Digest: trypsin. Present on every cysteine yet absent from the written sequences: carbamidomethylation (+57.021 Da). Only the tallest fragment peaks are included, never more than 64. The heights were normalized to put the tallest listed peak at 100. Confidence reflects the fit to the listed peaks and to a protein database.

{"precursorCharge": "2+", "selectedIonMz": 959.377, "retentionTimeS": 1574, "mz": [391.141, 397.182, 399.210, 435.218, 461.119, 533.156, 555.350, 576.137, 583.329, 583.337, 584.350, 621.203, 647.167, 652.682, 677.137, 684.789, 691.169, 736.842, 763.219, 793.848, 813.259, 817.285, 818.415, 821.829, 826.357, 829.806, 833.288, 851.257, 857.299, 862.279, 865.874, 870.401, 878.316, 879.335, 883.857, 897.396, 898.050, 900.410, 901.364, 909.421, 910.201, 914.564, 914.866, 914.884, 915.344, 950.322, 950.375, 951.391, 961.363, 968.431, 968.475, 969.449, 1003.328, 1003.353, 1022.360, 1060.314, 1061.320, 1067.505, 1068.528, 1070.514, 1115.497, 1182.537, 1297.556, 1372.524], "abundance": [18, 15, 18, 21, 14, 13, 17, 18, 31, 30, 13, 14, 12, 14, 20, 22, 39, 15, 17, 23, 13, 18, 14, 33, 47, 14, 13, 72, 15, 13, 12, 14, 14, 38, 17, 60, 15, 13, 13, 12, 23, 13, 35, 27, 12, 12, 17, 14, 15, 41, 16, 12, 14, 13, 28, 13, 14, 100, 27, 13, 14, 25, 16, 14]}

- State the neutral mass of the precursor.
  1916.739 Da; that is (m/z − 1.00728) times 2.

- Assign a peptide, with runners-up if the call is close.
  {"RNQAIY[Phospho]AAVDDDDDDAA": "confident"}

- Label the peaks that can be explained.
  391.141: y4, 621.203: y6, 851.257: y8, 950.322: y9, 399.210: b3, 583.329: b5, 826.357: b6, 897.396: b7, 968.431: b8, 1067.505: b9, 1182.537: b10, 1297.556: b11, 821.829: b14^2, 879.335: b15^2, 914.866: b16^2, 1003.353: y10-H2O, 951.391: b8-NH3, 950.375: p-H2O^2, 461.119: internal DDDD